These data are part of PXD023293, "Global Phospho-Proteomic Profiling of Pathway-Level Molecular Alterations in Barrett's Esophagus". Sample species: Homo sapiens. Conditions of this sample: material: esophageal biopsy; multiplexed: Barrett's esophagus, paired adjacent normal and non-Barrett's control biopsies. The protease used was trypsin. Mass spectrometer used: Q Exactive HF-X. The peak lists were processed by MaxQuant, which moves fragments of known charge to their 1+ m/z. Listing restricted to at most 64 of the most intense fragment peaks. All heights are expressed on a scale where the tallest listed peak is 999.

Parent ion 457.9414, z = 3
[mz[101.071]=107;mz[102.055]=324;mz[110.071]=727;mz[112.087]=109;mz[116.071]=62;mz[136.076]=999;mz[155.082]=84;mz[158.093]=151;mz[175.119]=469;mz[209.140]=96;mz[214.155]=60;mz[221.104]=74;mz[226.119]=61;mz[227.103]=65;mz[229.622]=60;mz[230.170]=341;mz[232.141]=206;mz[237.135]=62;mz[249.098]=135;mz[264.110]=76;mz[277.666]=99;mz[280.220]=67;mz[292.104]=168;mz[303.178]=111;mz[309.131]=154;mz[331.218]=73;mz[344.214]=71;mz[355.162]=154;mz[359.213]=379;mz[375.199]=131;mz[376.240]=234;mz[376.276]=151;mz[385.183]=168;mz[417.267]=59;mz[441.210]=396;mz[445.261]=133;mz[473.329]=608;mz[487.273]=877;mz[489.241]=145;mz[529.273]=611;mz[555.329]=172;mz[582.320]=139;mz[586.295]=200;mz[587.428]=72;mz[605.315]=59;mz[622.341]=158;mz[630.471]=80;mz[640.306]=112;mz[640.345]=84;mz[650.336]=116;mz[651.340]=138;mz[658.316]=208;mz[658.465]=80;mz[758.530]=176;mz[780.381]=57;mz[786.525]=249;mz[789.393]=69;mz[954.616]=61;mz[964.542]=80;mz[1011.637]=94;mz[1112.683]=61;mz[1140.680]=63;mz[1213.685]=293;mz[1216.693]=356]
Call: [+229.1629]-K[+229.1629]AQPAGEGR (99%)
Elemental formula: C53[13C]8H104N16[15N]2O17; Mass error: -0.9 ppm; Matched intensity: 24%; Backbone bonds with an ion: 8 of 8; From protein: Microtubule-associated serine/threonine-protein kinase 4 (MAST4, O15021); Location: 2504-2512; Neutral mass: 1370.802 Da
Marked peaks:
ion	m/z
imm. Q	101.071
imm. E	102.055
imm. R-NH3	112.087
y1-NH3	158.093
y1	175.119
tag ion	230.170
y2	232.141
y5	489.241
y6	586.295
b1	587.428
a2	630.471
b2	658.465
a3	758.530
b3	786.525
b5	954.616
b6	1011.637
a7	1112.683
b7	1140.680